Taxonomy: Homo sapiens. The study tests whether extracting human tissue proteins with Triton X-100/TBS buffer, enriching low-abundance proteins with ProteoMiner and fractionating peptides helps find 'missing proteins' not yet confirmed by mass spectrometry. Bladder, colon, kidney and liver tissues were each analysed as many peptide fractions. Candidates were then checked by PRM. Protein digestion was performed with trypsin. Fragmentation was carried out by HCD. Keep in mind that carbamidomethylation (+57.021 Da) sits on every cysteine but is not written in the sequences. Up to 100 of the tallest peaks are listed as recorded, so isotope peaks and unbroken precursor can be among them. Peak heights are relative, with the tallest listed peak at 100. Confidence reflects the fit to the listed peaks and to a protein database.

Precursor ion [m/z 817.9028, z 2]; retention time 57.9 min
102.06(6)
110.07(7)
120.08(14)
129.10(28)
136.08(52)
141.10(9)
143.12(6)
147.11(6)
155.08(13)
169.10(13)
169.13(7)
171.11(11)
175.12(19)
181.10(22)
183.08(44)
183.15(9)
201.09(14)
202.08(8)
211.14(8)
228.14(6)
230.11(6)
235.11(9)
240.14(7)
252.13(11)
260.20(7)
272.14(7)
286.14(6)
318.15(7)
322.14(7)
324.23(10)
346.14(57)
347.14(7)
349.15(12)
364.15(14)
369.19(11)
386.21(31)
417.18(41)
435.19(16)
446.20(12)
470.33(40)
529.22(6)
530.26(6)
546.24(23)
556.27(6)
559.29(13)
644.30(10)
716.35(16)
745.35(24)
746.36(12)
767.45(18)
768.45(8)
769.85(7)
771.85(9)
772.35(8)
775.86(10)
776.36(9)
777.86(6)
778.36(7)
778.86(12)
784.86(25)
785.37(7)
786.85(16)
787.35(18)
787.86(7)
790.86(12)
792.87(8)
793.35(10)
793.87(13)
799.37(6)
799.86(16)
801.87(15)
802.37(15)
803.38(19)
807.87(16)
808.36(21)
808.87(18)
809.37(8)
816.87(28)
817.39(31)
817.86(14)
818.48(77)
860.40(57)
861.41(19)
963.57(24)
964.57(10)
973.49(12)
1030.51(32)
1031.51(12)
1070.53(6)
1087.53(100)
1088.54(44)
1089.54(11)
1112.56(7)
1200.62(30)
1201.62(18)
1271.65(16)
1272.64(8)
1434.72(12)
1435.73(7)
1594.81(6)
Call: (ac)-SAYALGGLGSGICPNR
Est. probability: 99%
PTMs: acetylation on the N-terminus | Elemental formula: C69H111N21O23S | Calculated mass: 1633.7882 Da | Precursor error: +1.7 ppm | Intensity explained: 49% | From protein: Carbamoyl-phosphate synthase [ammonia], mitochondrial (CPS1, P31327) | Precursor neutral mass: 1633.791 Da
Peaks accounted for: y_11+ (1087.53) | y_8+ (860.40) | b_3-H2O+ (346.14) | immonium Y (136.08) | b_2-H2O+ (183.08) | y_11+ isotope (1088.54) | b_4-H2O+ (417.18) | y_10+ (1030.51) | y_3+ (386.21) | y_12+ (1200.62) | y_4+ (546.24) | y_7+ (803.38) | y_1+ (175.12) | y_8+ isotope (861.41) | y_12+ isotope (1201.62) | y_13+ (1271.65) | b_4+ (435.19) | y_6+ (716.35) | b_3+ (364.15) | b_2+ (201.09) | y_14+ (1434.72) | y_9+ (973.49) | y_10+ isotope (1031.51) | y_3-NH3+ (369.19) | y_11+ 2nd isotope (1089.54) | int(LG) (171.11) | b_7-H2O+ (644.30) | int(AY) (235.11) | int(GSG) (202.08) | y_13+ isotope (1272.64) | y_2-NH3+ (272.14) | b_3-H2O+ isotope (347.14) | b_5-H2O+ (530.26) | a_1+ (102.06) | y_4-NH3+ (529.22) | int(LG-CO) (143.12) | int(LGG) (228.14)